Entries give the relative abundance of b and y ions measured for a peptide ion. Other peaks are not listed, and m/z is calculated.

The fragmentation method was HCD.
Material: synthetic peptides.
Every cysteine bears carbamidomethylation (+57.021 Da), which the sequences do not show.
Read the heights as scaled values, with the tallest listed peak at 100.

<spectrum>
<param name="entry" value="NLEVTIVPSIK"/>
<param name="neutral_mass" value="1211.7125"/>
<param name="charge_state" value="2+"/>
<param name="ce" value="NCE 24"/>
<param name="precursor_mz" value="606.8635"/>
<masses>147.11 228.13 347.23 357.18 379.24 428.78 444.28 456.25 493.30 543.35 549.84 557.29 656.43 670.38 757.48 769.45 856.55 985.59</masses>
<heights>3 100 2 68 2 1 49 23 3 29 3 8 25 4 97 4 84 96</heights>
<ion>"y1" "b2" "y3" "b3" "y7^2" "y8^2" "y4" "b4" "y9^2" "y5" "y10^2" "b5" "y6" "b6" "y7" "b7" "y8" "y9"</ion>
</spectrum>

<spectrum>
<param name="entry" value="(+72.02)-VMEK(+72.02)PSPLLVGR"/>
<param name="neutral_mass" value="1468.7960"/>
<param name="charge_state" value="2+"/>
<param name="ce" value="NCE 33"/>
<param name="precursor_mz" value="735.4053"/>
<masses>172.10 175.12 232.14 303.14 327.72 331.21 432.18 444.29 519.82 654.43 741.46 838.51 1038.63 1167.67</masses>
<heights>1 9 10 15 1 4 7 2 3 5 4 100 7 6</heights>
<ion>"b1" "y1" "y2" "b2" "y6^2" "y3" "b3" "y4" "y9^2" "y6" "y7" "y8" "y9" "y10"</ion>
</spectrum>

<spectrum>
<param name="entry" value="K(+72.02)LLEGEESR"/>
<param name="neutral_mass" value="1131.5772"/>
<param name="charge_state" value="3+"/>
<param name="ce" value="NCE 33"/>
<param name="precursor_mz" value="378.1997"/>
<masses>175.12 262.15 314.21 391.19 427.29 520.24 556.33 577.26</masses>
<heights>63 27 75 100 81 9 4 12</heights>
<ion>"y1" "y2" "b2" "y3" "b3" "y4" "b4" "y5"</ion>
</spectrum>

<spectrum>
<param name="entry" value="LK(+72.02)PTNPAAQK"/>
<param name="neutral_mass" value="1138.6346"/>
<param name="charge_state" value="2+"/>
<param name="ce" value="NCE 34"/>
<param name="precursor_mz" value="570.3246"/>
<masses>147.11 275.17 314.21 346.21 413.72 417.25 497.27 513.78 514.30 626.35 628.34 729.39 826.44</masses>
<heights>3 2 21 4 9 1 1 4 25 1 8 6 100</heights>
<ion>"y1" "y2" "b2" "y3" "y8^2" "y4" "b9^2" "y9^2" "y5" "b5" "y6" "y7" "y8"</ion>
</spectrum>

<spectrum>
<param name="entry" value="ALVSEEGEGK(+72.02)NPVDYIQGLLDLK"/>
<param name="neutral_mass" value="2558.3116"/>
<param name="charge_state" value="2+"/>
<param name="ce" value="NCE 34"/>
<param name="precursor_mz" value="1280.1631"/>
<masses>147.11 185.13 260.20 284.20 371.23 375.22 488.31 601.39 658.41 686.34 786.47 815.38 899.56 1062.62 1072.52 1177.65 1373.77 1487.81 1744.95</masses>
<heights>18 43 46 22 8 23 39 10 65 11 31 12 26 33 9 32 100 35 12</heights>
<ion>"y1" "b2" "y2" "b3" "b4" "y3" "y4" "y5" "y6" "b7" "y7" "b8" "y8" "y9" "b10" "y10" "y12" "y13" "y15"</ion>
</spectrum>

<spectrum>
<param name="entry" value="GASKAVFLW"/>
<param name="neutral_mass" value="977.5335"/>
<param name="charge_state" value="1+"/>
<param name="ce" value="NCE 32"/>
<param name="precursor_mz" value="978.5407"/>
<masses>129.07 205.10 216.10 318.18 344.19 415.23 514.30 661.37 763.45 774.45 850.48</masses>
<heights>4 7 8 37 28 100 73 44 4 30 3</heights>
<ion>"b2" "y1" "b3" "y2" "b4" "b5" "b6" "b7" "y6" "b8" "y7"</ion>
</spectrum>

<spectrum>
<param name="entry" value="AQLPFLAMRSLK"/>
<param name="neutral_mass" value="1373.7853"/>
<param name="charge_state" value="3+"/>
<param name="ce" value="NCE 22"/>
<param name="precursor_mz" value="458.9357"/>
<masses>200.10 313.19 483.28 531.81 588.35 634.37 652.38 705.41 818.49 965.56</masses>
<heights>39 8 2 87 100 1 5 3 3 1</heights>
<ion>"b2" "b3" "y8^2" "y9^2" "y10^2" "y5" "y11^2" "y6" "y7" "y8"</ion>
</spectrum>

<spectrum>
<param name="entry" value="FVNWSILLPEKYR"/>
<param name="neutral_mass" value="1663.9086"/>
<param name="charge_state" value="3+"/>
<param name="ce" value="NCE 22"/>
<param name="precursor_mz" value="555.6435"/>
<masses>247.14 346.69 361.19 403.23 459.77 516.32 547.27 559.83 652.87 692.37 709.89 759.43 805.46 860.47 918.54</masses>
<heights>20 4 5 2 1 2 2 15 13 7 100 11 1 1 1</heights>
<ion>"b2" "y5^2" "b3" "y6^2" "y7^2" "y8^2" "b4" "y9^2" "y10^2" "y5" "y11^2" "y12^2" "y6" "b7" "y7"</ion>
</spectrum>

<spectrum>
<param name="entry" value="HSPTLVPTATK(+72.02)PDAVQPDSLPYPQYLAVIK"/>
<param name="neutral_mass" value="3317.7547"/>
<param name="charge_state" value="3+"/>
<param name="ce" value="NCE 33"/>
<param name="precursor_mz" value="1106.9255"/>
<masses>147.11 225.10 260.20 430.30 466.28 536.28 635.35 706.45 744.89 802.44 904.49 931.56 1005.54 1191.68 1205.65 1488.77 1587.84 1603.87 1715.90</masses>
<heights>12 16 8 11 10 17 72 12 6 8 9 48 14 100 55 8 22 50 26</heights>
<ion>"y1" "b2" "y2" "y4" "y8^2" "b5" "b6" "y6" "b14^2" "y14^2" "b9" "y8" "b10" "y10" "b11" "b14" "b15" "y14" "b16"</ion>
</spectrum>

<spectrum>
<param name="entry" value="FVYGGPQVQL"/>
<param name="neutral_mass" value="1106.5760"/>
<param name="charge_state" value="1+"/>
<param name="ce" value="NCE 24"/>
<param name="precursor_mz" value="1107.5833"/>
<masses>359.23 524.25 584.34 621.30 641.36 698.38 749.36 848.43 861.45 976.49</masses>
<heights>1 2 36 2 15 21 26 100 42 42</heights>
<ion>"y3" "b5" "y5" "b6" "y6" "y7" "b7" "b8" "y8" "b9"</ion>
</spectrum>

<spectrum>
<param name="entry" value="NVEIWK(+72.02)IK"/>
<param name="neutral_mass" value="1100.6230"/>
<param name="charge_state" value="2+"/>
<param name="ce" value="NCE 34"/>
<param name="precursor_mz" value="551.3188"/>
<masses>147.11 214.12 260.20 343.16 456.25 460.31 646.39 759.48 842.44 888.52 987.59</masses>
<heights>13 46 14 23 3 40 58 42 2 100 3</heights>
<ion>"y1" "b2" "y2" "b3" "b4" "y3" "y4" "y5" "b6" "y6" "y7"</ion>
</spectrum>

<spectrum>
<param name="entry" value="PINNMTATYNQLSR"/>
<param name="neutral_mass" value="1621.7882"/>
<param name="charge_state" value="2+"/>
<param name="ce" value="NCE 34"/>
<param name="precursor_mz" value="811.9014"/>
<masses>175.12 211.14 262.15 325.19 375.24 439.23 503.29 570.27 617.34 763.38 780.40 881.45 952.48 1053.53 1184.57 1298.62 1412.66</masses>
<heights>46 43 14 40 12 23 7 8 10 7 31 50 68 100 32 33 79</heights>
<ion>"y1" "b2" "y2" "b3" "y3" "b4" "y4" "b5" "y5" "y13^2" "y6" "y7" "y8" "y9" "y10" "y11" "y12"</ion>
</spectrum>